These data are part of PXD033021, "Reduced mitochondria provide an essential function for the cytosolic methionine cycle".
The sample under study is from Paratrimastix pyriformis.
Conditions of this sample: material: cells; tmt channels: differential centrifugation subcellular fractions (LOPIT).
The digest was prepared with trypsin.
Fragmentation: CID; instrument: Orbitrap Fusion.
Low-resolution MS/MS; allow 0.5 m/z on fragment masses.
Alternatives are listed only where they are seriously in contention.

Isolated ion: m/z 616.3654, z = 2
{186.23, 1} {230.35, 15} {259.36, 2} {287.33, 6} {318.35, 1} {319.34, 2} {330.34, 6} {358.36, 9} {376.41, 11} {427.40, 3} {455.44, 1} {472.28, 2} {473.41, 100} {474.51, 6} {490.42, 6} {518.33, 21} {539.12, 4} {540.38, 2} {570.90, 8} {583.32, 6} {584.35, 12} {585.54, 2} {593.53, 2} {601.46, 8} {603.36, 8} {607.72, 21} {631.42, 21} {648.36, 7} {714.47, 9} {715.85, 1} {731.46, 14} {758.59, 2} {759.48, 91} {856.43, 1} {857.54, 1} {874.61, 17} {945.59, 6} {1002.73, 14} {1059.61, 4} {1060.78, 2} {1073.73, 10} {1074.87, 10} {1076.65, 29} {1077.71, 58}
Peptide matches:
1. [TMT6plex]-GAC[Carbamidomethyl]LQPK[TMT6plex] | high
Elemental formula: C48[13C]8H96N12[15N]2O14S
Backbone bonds with an ion: 6 of 6
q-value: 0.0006
Source protein: Ribosomal protein L32 (PAPYR_203, A0ABQ8UV44)
Protein's organism: Paratrimastix pyriformis
Measured neutral mass: 1230.716 Da
Annotated peaks:
| m/z | ion |
|---|---|
| 287.33 | b_1 |
| 330.34 | a_2 |
| 358.36 | b_2 or y_1-H2O |
| 376.41 | y_1 |
| 455.44 | y_2-H2O |
| 473.41 | y_2 |
| 474.51 | y_2 isotope |
| 490.42 | a_3 |
| 518.33 | b_3 |
| 583.32 | y_3-H2O |
| 584.35 | y_3-NH3 |
| 585.54 | y_3-NH3 isotope |
| 601.46 | y_3 |
| 603.36 | a_4 |
| 607.72 | p-H2O++ |
| 631.42 | b_4 |
| 714.47 | y_4 |
| 731.46 | a_5 |
| 759.48 | b_5 |
| 874.61 | y_5 |
| 945.59 | y_6 |